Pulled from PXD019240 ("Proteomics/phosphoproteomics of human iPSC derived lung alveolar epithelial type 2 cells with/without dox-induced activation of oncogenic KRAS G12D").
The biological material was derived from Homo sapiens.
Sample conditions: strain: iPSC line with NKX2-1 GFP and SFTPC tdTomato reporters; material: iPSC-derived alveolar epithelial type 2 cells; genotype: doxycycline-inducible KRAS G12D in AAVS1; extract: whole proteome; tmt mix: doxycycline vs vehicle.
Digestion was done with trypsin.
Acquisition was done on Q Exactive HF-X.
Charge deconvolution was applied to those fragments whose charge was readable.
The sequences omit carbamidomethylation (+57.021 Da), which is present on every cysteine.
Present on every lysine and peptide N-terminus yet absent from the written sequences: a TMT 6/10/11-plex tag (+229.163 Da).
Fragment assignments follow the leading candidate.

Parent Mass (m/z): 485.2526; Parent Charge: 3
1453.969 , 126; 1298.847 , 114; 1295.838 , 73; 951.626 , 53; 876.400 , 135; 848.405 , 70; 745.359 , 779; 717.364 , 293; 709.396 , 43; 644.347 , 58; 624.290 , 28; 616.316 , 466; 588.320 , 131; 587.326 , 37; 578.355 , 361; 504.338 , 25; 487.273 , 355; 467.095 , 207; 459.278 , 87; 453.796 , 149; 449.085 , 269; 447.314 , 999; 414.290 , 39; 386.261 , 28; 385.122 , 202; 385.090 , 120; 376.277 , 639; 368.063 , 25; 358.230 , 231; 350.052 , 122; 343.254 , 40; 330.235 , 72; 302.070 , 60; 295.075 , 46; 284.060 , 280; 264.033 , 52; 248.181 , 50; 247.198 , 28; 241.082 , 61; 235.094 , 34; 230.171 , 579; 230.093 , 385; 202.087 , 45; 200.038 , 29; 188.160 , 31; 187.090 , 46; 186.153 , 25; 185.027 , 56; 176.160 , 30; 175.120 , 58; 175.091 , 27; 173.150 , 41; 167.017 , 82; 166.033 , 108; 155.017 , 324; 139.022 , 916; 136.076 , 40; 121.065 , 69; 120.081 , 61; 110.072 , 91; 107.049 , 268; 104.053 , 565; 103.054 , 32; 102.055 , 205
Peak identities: 376.277 [y1 +K], 447.314 [y2 +A], 578.355 [y3 +M], 709.396 [y4 +M], 358.230 [b1 +Q], 487.273 [b2 +E], 616.316 [b3 +E], 745.359 [b4 +E], 876.400 [b5 +M], 330.235 [a1], 459.278 [a2], 588.320 [a3], 717.364 [a4], 848.405 [a5], 102.055 [imm(E)], 104.053 [imm(M)], 230.171 [cleaved tag]
Candidate sequences:
  QEEEMMAK 0.99
Mods: only the fixed ones
Elemental formula: C55[13C]8H106N12[15N]2O20S2
Calculated monoisotopic mass: 1452.7358 Da
Precursor error: +0.1 ppm
Intensity explained: 54%
Protein: Myosin-9 (MYH9, P35579)
Location: 843-850
Species: Homo sapiens
Order taken from the database: none